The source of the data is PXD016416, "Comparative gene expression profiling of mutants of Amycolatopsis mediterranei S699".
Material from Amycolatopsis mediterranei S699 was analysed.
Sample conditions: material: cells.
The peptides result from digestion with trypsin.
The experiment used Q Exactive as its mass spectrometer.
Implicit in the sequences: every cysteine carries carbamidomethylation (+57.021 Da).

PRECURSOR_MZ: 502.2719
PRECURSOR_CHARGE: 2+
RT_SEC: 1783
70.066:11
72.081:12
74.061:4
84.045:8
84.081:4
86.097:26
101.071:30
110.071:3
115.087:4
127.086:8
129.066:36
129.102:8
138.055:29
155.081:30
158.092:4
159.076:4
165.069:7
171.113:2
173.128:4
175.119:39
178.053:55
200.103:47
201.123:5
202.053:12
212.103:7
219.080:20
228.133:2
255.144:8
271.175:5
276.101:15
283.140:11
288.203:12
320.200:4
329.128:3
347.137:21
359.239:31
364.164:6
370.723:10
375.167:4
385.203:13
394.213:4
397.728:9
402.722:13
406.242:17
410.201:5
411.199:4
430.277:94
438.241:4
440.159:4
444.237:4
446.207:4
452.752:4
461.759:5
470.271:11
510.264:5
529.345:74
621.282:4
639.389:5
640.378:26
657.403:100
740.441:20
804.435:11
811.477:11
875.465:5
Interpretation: GAAM[Oxidation]QVAALR 0.99
Modifications: oxidation on M4 | Precursor mass error: +1.2 ppm | Intensity explained: 73% | Backbone bonds with an ion: 8 of 9 | Species: Amycolatopsis mediterranei | Neutral mass: 1002.529 Da
Ion assignments: 72.081: imm. V, 84.045: imm. Q-17, 86.097: imm. L/I, 101.071: a2, 129.066: b2, 158.092: y1-17, 171.113: VA internal, 175.119: y1, 200.103: b3, 219.080: AM[Oxidation] internal, 228.133: QV internal, 271.175: y2-17, 276.101: M[Oxidation]Q internal, 283.140: b4-64, 288.203: y2, 329.128: b4-18, 347.137: b4, 359.239: y3, 370.723: y7-64^2, 375.167: M[Oxidation]QV internal, 394.213: y7-17^2, 402.722: y7^2, 406.242: y8-64^2, 411.199: b5-64, 430.277: y4, 438.241: y8^2, 446.207: AM[Oxidation]QV internal, 470.271: precursor-64^2, 510.264: b6-64, 529.345: y5, 640.378: y6-17, 657.403: y6, 740.441: y7-64, 804.435: y7, 811.477: y8-64